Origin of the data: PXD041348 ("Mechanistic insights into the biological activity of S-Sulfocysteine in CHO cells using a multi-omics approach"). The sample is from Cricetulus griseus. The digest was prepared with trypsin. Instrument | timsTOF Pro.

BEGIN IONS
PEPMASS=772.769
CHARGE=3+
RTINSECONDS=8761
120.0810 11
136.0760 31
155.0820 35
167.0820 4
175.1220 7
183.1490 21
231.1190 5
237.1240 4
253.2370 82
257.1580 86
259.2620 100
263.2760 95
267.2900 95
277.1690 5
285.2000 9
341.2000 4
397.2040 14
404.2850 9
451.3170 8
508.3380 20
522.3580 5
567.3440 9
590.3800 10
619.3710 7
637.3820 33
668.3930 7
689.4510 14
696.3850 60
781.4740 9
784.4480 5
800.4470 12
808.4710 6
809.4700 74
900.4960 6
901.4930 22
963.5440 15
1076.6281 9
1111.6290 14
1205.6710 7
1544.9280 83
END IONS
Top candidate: (+304.21)-VYEIPGLEPITYEGK(+304.21) (prob. 0.99)
Mods: a TMTpro tag on the N-terminus and a TMTpro tag on K15
Elemental formula: C96[13C]14H172N18[15N]4O31
Calculated mass: 2315.2910 Da
Bonds covered: 12 of 14
Assignments: 451.32 y1+, 508.34 y2+, 637.38 y3+, 800.45 y4+, 901.49 y5+, 1111.63 y7+, 404.29 b1+, 567.34 b2+, 696.39 b3+, 809.47 b4+, 963.54 b6+, 1076.63 b7+, 1205.67 b8+, 619.37 y3-H2O+, 668.39 a3+, 781.47 a4+, 397.20 EIPG internal, 136.08 immonium Y